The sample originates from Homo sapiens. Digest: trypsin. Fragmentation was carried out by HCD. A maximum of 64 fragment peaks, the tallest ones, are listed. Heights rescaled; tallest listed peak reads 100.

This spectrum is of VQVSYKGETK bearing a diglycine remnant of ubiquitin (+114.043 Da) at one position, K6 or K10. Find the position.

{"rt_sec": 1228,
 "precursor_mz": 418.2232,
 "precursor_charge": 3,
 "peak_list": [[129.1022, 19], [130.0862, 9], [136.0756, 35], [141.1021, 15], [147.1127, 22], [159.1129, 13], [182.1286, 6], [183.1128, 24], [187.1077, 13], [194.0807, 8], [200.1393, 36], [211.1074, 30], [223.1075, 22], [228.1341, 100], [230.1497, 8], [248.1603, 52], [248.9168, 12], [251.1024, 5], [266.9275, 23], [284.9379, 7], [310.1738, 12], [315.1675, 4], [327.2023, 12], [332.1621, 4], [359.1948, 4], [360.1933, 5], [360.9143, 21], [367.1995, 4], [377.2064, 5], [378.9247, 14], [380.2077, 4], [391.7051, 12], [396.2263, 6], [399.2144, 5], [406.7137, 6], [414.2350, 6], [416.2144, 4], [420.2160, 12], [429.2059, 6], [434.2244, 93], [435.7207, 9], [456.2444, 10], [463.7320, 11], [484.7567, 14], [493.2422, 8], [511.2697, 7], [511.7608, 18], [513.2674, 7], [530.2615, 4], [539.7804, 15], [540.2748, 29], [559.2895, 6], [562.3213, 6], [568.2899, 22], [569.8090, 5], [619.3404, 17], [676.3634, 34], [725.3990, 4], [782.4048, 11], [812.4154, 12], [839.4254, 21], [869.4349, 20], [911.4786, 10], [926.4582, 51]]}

The modification is assigned to K6: VQVSYK(+114.04)GETK. The signal assigned to y1 at 147.1127, y2 at 248.1603 and y4 at 434.2244 is compatible with K6 and not with K10.

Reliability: 99%
Fragment annotation:
* 129.1022 = y1-H2O
* 130.0862 = y1-NH3
* 136.0756 = imm(Y)
* 147.1127 = y1
* 159.1129 = VS-CO internal
* 187.1077 = VS internal
* 200.1393 = a2
* 211.1074 = b2-NH3
* 223.1075 = SY-CO internal
* 228.1341 = b2
* 230.1497 = y2-H2O
* 248.1603 = y2
* 251.1024 = SY internal
* 310.1738 = b3-NH3
* 315.1675 = QVS internal
* 327.2023 = b3
* 359.1948 = y3-H2O
* 377.2064 = y3
* 396.2263 = b4-H2O
* 414.2350 = b4
* 416.2144 = y4-H2O
* 420.2160 = y6++
* 429.2059 = K(+114.04)GE internal
* 434.2244 = y4
* 463.7320 = y7++
* 493.2422 = SYK(+114.04) internal
* 513.2674 = y8++
* 530.2615 = K(+114.04)GET internal
* 559.2895 = b5-H2O
* 568.2899 = y9-H2O++
* 676.3634 = y5
* 839.4254 = y6
* 926.4582 = y7